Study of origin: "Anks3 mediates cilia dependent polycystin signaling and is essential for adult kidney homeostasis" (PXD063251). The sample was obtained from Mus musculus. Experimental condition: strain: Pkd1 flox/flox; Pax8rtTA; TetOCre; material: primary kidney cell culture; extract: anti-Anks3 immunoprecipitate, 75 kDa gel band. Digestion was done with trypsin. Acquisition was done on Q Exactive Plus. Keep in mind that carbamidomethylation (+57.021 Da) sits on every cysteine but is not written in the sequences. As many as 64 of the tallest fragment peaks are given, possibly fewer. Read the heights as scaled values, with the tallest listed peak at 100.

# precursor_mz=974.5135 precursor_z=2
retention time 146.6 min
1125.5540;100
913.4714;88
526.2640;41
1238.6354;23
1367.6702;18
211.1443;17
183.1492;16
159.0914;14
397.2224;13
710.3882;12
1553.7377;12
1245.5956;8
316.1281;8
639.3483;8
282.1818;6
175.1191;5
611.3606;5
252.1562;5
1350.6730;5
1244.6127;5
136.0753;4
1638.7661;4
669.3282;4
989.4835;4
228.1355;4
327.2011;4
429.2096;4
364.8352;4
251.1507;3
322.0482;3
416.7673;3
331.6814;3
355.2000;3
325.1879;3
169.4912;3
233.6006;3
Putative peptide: AIPLWELPDPEEAQLAR
Conf.: probable
PTMs: none
Chemical formula: C89H138N22O27
Bond coverage: 6 of 16
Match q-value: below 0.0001
Protein match: Twinkle mtDNA helicase (Twnk, Q8CIW5)
Position in protein: 162-178
Organism: Mus musculus
Measured neutral mass: 1947.012 Da
Matched peaks:
175.12,y1
913.47,y8
1125.55,y10
1238.64,y11
1367.67,y12
282.18,b3
710.39,b6
183.15,internal IP-CO
211.14,internal IP
316.13,internal WE
397.22,internal PLW
429.21,internal LWE
526.26,internal PLWE
639.35,internal PLWEL
159.09,immonium W